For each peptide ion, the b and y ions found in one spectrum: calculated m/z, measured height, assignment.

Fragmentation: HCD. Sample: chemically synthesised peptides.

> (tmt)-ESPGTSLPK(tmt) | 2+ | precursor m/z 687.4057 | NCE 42
359.213	43	b1
376.276	13	y1
446.245	33	b2
473.328	100	y2
543.298	1	b3
586.413	7	y3
600.319	4	b4
673.445	4	y4
701.367	8	b5
774.492	3	y5
788.399	20	b6
831.514	3	y6
901.483	11	b7
928.567	9	y7
1015.599	4	y8

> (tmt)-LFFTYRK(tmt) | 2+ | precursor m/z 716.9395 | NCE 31
343.254	94	b1
376.276	100	y1
472.282	8	y5++
490.323	35	b2
529.305	9	b6++
637.391	24	b3
695.440	77	y3
738.439	19	b4
796.488	17	y4
901.502	11	b5
943.556	38	y5
1057.603	45	b6
1090.625	92	y6

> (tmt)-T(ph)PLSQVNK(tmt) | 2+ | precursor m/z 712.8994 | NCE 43
376.276	78	y1
411.184	55	b1
490.319	100	y2
589.387	51	y3
621.321	4	b3
717.446	23	y4
804.478	50	y5
917.562	12	y6
1014.615	44	y7

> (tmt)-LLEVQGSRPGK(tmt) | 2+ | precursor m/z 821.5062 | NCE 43
343.254	100	b1
376.276	27	y1
433.297	7	y2
456.338	50	b2
529.319	6	y8++
530.350	98	y3
585.381	83	b3
684.449	29	b4
686.451	8	y4
830.505	13	y6
958.563	12	y7
1057.632	27	y8
1186.674	14	y9
1299.758	23	y10

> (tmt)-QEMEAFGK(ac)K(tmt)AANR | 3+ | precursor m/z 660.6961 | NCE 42
120.081	67	Imm-F
175.119	100	y1
289.162	14	y2
358.229	66	b1
360.199	21	y3
394.751	14	y5++
431.236	33	y4
479.803	7	y6++
487.271	97	b2
508.314	14	y7++
581.848	18	y8++
617.367	36	y9++
618.312	50	b3
681.888	8	y10++
747.354	88	b4
775.426	22	b9++
788.494	14	y5
810.945	12	b10++
811.930	23	y12++
818.392	60	b5
846.463	8	b11++
903.485	35	b12++
958.600	5	y6
965.460	13	b6
1015.621	22	y7
1022.481	7	b7
1162.689	15	y8
1192.587	8	b8
1233.727	15	y9
1362.769	9	y10
1493.810	5	y11
1622.852	4	y12